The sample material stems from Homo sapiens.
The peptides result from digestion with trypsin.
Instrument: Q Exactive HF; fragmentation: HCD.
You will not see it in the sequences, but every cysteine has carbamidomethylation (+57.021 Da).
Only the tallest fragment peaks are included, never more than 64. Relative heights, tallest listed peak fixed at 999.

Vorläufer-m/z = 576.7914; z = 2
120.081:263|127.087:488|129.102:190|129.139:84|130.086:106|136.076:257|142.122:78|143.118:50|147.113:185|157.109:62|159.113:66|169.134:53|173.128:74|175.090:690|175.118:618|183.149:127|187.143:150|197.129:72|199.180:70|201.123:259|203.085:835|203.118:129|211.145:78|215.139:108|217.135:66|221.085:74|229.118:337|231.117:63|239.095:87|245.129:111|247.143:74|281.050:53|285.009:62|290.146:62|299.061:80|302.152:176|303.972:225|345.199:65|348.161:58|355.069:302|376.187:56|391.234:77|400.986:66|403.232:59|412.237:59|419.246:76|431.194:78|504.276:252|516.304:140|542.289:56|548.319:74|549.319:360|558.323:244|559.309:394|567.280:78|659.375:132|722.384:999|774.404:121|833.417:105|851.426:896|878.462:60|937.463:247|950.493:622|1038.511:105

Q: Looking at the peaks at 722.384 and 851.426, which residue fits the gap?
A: Peak-to-peak difference 129.042; matches glutamate (E), residue mass 129.043.

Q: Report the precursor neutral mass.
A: Neutral mass: 1151.568 Da; formula: (m/z − 1.00728) × 2.

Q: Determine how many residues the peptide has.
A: A total of 10 residues.

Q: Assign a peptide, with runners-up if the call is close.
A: AMVEFATLDR [secure, 99%]

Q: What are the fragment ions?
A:
mz,ion
120.08,immonium F
157.11,y(1)-H2O
175.09,a(2)
175.12,y(1)
187.14,int TL-CO
197.13,int TL-H2O
201.12,int VE-CO
203.09,b(2)
215.14,int TL
229.12,int VE
231.12,int MV
290.15,y(2)
302.15,b(3)
376.19,int VEF
403.23,y(3)
431.19,b(4)
504.28,y(4)
722.38,y(6)
833.42,y(7)-H2O
851.43,y(7)
950.49,y(8)

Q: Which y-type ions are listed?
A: y1, y2, y3, y4, y6, y7 and y8.

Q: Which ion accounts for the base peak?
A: m/z 722.384 is identified as y(6), representing the last 6 residues (FATLDR), charge 1+.